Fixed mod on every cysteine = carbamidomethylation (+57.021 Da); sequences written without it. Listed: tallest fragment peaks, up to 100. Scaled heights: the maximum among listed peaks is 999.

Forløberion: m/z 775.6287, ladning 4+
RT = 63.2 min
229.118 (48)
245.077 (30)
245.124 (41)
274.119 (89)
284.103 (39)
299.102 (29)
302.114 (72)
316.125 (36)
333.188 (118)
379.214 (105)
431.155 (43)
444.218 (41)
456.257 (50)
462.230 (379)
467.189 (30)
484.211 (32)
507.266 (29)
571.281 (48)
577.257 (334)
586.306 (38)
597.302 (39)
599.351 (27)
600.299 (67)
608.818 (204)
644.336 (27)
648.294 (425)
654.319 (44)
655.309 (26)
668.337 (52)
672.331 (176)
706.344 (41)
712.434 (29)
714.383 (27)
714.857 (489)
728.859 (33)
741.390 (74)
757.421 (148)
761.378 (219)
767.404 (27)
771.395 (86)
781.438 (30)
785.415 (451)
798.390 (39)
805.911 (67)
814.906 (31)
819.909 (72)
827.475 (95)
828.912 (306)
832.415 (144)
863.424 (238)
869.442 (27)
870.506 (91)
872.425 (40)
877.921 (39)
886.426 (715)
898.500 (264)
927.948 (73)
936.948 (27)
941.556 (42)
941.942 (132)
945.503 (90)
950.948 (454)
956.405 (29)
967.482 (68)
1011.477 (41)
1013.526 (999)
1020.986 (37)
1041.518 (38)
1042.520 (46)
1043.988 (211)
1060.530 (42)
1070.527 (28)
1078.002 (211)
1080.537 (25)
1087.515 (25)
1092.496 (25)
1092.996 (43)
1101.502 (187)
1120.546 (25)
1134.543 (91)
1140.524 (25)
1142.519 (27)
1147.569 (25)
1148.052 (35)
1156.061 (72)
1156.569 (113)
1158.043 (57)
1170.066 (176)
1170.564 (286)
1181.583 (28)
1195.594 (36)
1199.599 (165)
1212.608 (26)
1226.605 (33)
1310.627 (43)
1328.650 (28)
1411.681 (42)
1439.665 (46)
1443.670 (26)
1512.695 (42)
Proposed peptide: GELRDTILDWEDS[Formyl]LPDRDLALADEASR
Match confidence: good, 90%
Monoisotopic mass: 3098.4793 Da
Precursor error: +2.1 ppm
Share of listed intensity explained: 82%
Backbone bonds with an ion: 20 of 26
Protein: NAD-dependent protein deacylase sirtuin-6 (SIRT6, Q8N6T7)
Organism: Homo sapiens
Observed mass: 3098.486 Da
Fragment ions: 229.118 is int. LD; 245.077 is int. ED; 245.124 is y2-NH3; 274.119 is int. DW-CO; 302.114 is int. DW; 333.188 is y3; 431.155 is int. DWE; 444.218 is y4-H2O; 456.257 is b4; 462.230 is y4; 484.211 is int. PDRD; 507.266 is b9^2; 571.281 is b5; 577.257 is y5; 597.302 is int. PDRDL; 608.818 is y11^2; 644.336 is a6; 648.294 is y6; 654.319 is b6-H2O; 655.309 is b6-NH3; 668.337 is int. PDRDLA; 672.331 is b6; 706.344 is y13-NH3^2; 714.857 is y13^2; 757.421 is a7; 761.378 is y7; 767.404 is b7-H2O; 771.395 is y14^2; 785.415 is b7; 819.909 is y15-H2O^2; 828.912 is y15^2; 832.415 is y8; 870.506 is a8; 877.921 is y16-NH3^2; 886.426 is y16^2; 898.500 is b8; 941.942 is y17-H2O^2; 945.503 is y9; 950.948 is y17^2; 1011.477 is b17-H2O^2; 1013.526 is b9; 1042.520 is y10-H2O; 1043.988 is y18^2; 1060.530 is y10; 1078.002 is b18^2; 1092.496 is y19-H2O^2; 1092.996 is y19-NH3^2; 1101.502 is y19^2; 1134.543 is b19^2; 1158.043 is y20^2; 1170.066 is b20^2; 1170.564 is b20^2 M+1; 1199.599 is b10; 1226.605 is b21^2; 1310.627 is b11-H2O; 1328.650 is b11; 1411.681 is y13-NH3; 1443.670 is b12

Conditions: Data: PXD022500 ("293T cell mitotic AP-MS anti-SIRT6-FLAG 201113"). The sample comes from Homo sapiens. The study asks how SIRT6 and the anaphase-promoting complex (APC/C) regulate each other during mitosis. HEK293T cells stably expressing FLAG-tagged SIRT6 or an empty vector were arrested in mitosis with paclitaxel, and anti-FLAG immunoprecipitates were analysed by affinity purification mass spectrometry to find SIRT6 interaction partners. Recorded for this sample: strain: HEK293T; material: cells; treatment: paclitaxel (mitotic arrest); time: mitosis; medium: DMEM with 10% fetal bovine serum; extract: anti-FLAG immunoprecipitation, in-gel digest. Protein digestion was performed with trypsin. Note that the data were acquired on Q Exactive HF with HCD fragmentation.